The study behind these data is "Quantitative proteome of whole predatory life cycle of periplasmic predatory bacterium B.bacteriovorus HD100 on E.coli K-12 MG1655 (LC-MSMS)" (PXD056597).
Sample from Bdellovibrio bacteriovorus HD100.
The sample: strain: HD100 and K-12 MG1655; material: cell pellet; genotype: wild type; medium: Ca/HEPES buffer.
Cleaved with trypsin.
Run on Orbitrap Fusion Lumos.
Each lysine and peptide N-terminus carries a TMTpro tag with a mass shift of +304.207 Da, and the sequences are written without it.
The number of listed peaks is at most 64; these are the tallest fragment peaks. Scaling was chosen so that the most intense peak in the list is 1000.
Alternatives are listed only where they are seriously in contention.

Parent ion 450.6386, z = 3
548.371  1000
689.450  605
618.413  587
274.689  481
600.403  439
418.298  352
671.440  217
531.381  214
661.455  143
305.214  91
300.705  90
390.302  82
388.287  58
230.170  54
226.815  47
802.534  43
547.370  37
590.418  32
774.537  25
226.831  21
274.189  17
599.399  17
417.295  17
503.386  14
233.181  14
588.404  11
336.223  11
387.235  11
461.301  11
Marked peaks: 548.37 = y2 | 274.69 = y2²⁺ | 661.46 = y3 | 418.30 = b1 | 531.38 = b2 | 618.41 = b3 | 689.45 = b4 | 802.53 = b5 | 600.40 = b3-H2O | 671.44 = b4-H2O | 390.30 = a1 | 503.39 = a2 | 590.42 = a3 | 774.54 = a5 | 305.21 = cleaved tag
ID: LLSAIPK (prob. 95%)
Modifications: only the fixed ones | Share of listed intensity explained: 91% | Bonds covered: 5 of 6 | Protein: ABC-type dipeptide transport system, ATPase component (dppD, Q6MNM5) | Protein's organism: Bdellovibrio bacteriovorus | Neutral mass: 1348.894 Da